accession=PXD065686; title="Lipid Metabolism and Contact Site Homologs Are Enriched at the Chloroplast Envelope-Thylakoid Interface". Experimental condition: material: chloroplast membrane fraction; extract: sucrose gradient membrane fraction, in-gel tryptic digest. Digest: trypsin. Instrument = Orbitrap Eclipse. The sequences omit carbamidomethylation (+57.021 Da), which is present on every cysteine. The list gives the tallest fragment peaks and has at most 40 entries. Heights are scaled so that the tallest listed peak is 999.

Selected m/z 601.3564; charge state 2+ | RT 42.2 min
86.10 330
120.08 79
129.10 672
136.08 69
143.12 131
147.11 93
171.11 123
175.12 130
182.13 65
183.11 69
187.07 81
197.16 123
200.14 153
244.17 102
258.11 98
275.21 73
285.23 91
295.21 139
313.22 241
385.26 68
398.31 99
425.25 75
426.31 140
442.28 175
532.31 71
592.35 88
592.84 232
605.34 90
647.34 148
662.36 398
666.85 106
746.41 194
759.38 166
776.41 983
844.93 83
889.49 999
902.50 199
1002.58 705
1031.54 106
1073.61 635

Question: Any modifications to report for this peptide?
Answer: No, none.

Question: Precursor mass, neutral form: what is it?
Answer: A neutral mass of 1200.698 Da follows from (m/z − 1.00728) × 2.

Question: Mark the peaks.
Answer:
175.12,y1 +R
385.26,y3 +PL
442.28,y4 +G
605.34,y5 +Y
662.36,y6 +G
776.41,y7 +N
889.49,y8 +I
1002.58,y9 +I
1073.61,y10 +A
200.14,b2 +KA
313.22,b3 +I
426.31,b4 +I
425.25,y4-NH3
759.38,y7-NH3
182.13,b2-H2O
183.11,b2-NH3
295.21,b3-H2O
285.23,a3
398.31,a4
592.35,prec-H2O^2
592.84,prec-NH3^2
86.10,imm(L/I)
136.08,imm(Y)

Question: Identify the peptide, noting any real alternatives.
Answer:
1. KAIINGYGPLR, 0.99

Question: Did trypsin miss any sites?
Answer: Yes: after K1 (1 in all).

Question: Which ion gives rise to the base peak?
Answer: Assignment for m/z 889.49: y8, i.e. the last 8 residues (INGYGPLR), charge 1+.

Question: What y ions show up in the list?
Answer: y1, y3, y4, y5, y6, y7, y8, y9 and y10.

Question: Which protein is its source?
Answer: Omega-6 fatty acid desaturase (KIW84_040250, A0A9D4X867, Pisum sativum), residues 337 to 347.